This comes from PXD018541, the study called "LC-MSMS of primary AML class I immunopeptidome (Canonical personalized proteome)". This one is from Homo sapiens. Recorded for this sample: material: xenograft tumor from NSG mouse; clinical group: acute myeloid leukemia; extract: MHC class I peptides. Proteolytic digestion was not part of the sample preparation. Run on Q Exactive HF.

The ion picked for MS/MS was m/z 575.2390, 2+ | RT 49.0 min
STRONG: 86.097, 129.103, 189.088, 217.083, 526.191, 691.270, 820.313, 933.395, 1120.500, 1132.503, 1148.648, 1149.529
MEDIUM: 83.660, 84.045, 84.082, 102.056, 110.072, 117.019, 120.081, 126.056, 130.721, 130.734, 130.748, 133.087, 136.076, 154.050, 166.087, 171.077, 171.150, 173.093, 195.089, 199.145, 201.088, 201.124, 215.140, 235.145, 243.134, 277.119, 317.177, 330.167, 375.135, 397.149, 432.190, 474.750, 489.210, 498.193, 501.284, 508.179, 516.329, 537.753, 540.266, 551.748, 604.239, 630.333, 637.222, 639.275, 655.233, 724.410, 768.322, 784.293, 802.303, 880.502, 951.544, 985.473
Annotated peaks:
217.083: b2
86.097: L/I immonium
189.088: a2
691.270: y6
820.313: y7
933.395: y8
802.303: y7-H2O
243.134: internal-EI
215.140: internal-EI-CO
120.081: F immonium
166.087: y1
110.072: H immonium
102.056: E immonium
432.190: y3
604.239: y5
330.167: b3
84.045: E-H2O immonium
489.210: y4
195.089: internal-GH
397.149: internal-SDGH
277.119: y2-H2O
Putative peptide: SEIESDGHEF - 0.99
Molecular formula: C48H68N12O21
Matched intensity: 48%
Bond coverage: 7 of 9
Protein match: Rho guanine nucleotide exchange factor 18 (ARHGEF18, Q6ZSZ5)
Location: 415-424
Species: Homo sapiens
Residues whose order the peaks leave open: S1-E2, H8-E9